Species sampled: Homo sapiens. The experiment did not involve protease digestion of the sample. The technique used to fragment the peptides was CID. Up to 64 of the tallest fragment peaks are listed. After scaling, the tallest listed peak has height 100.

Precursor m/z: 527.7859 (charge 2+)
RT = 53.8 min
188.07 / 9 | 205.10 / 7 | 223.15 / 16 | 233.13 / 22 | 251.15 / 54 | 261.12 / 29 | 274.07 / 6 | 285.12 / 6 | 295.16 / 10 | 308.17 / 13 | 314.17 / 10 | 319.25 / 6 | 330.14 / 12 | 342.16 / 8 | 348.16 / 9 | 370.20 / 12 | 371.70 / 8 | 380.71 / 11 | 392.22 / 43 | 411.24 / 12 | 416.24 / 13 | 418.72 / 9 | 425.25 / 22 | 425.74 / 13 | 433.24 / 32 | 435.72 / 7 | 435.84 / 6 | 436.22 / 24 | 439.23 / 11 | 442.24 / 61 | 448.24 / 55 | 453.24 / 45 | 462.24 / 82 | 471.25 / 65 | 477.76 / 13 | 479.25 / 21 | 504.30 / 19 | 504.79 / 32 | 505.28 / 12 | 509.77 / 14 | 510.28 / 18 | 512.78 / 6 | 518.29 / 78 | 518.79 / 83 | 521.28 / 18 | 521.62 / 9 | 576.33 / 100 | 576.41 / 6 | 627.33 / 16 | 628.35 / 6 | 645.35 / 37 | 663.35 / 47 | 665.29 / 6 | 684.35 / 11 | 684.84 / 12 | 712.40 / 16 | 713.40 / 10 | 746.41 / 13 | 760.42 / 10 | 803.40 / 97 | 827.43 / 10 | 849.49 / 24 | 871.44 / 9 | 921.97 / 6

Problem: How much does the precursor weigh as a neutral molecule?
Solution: The m/z less the proton mass (1.00728), all multiplied by 2, is 1053.557 Da.

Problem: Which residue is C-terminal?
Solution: Leucine or isoleucine (L/I).

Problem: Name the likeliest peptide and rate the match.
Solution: ARYGKSPYL
Certainty: very strong
Alternatives: n/a

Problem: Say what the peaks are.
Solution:
| m/z | ion |
|---|---|
| 295.16 | y2 |
| 330.14 | int(SPY-18) |
| 348.16 | int(SPY) |
| 371.70 | b7-18(2+) |
| 380.71 | b7(2+) |
| 392.22 | y3 |
| 436.22 | int(YGKS) |
| 453.24 | b8-18(2+) |
| 462.24 | b8(2+) |
| 479.25 | y4 |
| 518.79 | precursor-18(2+) |
| 576.33 | b5 |
| 645.35 | b6-18 |
| 663.35 | b6 |
| 827.43 | y7 |

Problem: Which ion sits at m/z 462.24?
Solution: Assignment for m/z 462.24: b8(2+), i.e. the first 8 residues (ARYGKSPY), charge 2+.